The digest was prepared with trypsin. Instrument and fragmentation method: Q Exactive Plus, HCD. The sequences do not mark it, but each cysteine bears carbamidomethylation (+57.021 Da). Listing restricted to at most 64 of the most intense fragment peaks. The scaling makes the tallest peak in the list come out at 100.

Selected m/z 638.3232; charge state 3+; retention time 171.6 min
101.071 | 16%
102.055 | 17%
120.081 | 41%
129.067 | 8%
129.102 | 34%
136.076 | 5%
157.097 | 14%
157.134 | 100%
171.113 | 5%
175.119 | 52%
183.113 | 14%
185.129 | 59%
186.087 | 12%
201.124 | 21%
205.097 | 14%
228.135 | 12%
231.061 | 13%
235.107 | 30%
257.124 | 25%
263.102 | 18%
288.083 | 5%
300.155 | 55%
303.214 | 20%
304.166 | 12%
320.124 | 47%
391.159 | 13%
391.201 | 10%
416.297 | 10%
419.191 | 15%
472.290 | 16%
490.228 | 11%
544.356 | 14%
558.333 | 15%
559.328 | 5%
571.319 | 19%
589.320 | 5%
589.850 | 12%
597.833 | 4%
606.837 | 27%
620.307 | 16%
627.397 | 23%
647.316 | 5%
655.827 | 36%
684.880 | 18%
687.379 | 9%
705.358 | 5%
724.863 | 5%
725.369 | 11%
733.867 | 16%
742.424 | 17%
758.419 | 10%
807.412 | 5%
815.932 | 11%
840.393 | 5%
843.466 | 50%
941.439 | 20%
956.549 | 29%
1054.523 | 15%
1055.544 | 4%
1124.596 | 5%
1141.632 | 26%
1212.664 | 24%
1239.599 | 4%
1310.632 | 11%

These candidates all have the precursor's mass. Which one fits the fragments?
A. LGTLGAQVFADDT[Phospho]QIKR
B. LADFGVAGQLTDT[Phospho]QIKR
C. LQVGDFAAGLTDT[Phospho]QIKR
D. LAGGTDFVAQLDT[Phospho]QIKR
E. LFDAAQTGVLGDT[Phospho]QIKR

B. Tally of matched b and y ions: 7 for A, 17 for B, 8 for C, 7 for D and 7 for E.

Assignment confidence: confident, 99%
What each peak is: 101.071 -> imm. Q; 120.081 -> imm. F; 129.067 -> int AG; 129.102 -> int GV-28; 157.097 -> int GV; 157.134 -> a2; 171.113 -> int VA; 175.119 -> y1; 185.129 -> b2; 186.087 -> int GQ; 205.097 -> int FG; 228.135 -> int GVA; 235.107 -> int DF-28; 257.124 -> int AGQ; 263.102 -> int DF; 300.155 -> b3; 303.214 -> y2; 304.166 -> int FGV; 320.124 -> int DFG; 391.159 -> int ADFG; 416.297 -> y3; 419.191 -> int DFGV; 544.356 -> y4; 571.319 -> y10-98^2+; 606.837 -> y11-98^2+; 620.307 -> y10^2+; 627.397 -> y5-98; 647.316 -> y11-17^2+; 655.827 -> y11^2+; 684.880 -> y13-98^2+; 705.358 -> y12^2+; 724.863 -> y13-18^2+; 725.369 -> y5; 733.867 -> y13^2+; 742.424 -> y6-98; 758.419 -> y14-98^2+; 807.412 -> y14^2+; 815.932 -> y15-98^2+; 840.393 -> y6; 843.466 -> y7-98; 941.439 -> y7; 956.549 -> y8-98; 1054.523 -> y8; 1055.544 -> b11-18; 1141.632 -> y10-98; 1212.664 -> y11-98; 1239.599 -> y10; 1310.632 -> y11